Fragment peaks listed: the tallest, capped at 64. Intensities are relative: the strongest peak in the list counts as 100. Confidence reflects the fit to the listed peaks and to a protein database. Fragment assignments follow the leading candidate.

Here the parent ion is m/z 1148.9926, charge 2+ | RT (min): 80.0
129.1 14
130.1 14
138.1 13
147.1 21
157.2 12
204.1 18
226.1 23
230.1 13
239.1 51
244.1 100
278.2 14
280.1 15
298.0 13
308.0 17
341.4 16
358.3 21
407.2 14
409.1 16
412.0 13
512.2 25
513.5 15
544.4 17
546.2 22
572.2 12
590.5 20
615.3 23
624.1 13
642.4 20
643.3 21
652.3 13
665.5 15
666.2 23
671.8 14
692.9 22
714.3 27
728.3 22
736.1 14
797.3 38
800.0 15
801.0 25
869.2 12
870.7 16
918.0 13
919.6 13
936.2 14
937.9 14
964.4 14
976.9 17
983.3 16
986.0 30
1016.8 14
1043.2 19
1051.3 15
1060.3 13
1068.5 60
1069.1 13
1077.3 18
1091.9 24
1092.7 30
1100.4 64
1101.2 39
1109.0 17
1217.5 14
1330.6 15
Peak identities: y(2) = 244.1 | parent-H3PO4++ = 1100.4 | b(4) = 512.2 | y(5) = 546.2 | y(3) = 358.3 | y(1) = 147.1 | y(6)-NH3 = 642.4 | y(19)-H3PO4++ = 1043.2 | y(17)++ = 976.9 | b(8) = 983.3 | b(12)-H3PO4 = 1330.6 | y(1)-H2O = 129.1 | y(13)++ = 736.1 | b(2) = 230.1
Possible peptides:
#1 NDDS(+79.97)ADERESDNPILTSNPK - leaning, 80%
#2 NDDSADERES(+79.97)DNPILTSNPK - doubtful, 20%
The doubt is over which residue is modified.
Protein: Nucleus-vacuole junction protein 2 (NVJ2, Q06833)
Protein positions: 637-656
Species: Saccharomyces cerevisiae
Measured neutral mass: 2295.971 Da

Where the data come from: Species: Saccharomyces cerevisiae. The study examines how the TORC1 regulators Ait1, Gcn2 and SEAC/GATOR tune TORC1 signalling in budding yeast as cells shift from glutamine to proline medium and then to complete nitrogen starvation. Phosphoproteomics, with total protein measured from the enrichment flow-through, is compared across mutant strains and nitrogen conditions. The protease here was trypsin. Instrument = Orbitrap Fusion Lumos. Fragment tolerance: 0.5 m/z.